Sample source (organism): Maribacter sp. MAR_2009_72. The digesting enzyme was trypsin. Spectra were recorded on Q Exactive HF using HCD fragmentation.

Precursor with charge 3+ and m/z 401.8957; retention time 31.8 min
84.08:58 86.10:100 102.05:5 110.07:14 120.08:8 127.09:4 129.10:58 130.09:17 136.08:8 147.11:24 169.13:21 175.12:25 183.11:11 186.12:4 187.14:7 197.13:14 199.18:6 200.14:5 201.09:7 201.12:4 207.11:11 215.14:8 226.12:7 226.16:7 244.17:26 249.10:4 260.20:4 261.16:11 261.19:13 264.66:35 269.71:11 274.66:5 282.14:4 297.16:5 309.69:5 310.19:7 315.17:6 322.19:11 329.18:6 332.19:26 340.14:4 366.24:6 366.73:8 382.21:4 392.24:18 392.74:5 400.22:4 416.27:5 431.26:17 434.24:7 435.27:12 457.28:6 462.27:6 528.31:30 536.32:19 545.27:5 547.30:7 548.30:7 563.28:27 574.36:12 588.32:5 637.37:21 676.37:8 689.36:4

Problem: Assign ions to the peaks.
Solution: 147.11 y1, 261.16 y2, 332.19 y3, 431.26 y4, 528.31 y5, 264.66 y5++, 434.24 b4, 563.28 b5, 282.14 b5++, 676.37 b6, 129.10 y1-H2O, 130.09 y1-NH3, 545.27 b5-H2O, 207.11 a2, 329.18 internal KAE, 382.21 internal PVAN, 84.08 immonium K-NH3, 86.10 immonium L/I, 102.05 immonium E, 120.08 immonium F

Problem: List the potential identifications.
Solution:
1. SFKAEIPVANK	99%

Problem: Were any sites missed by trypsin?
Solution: The sequence shows 1: after K3.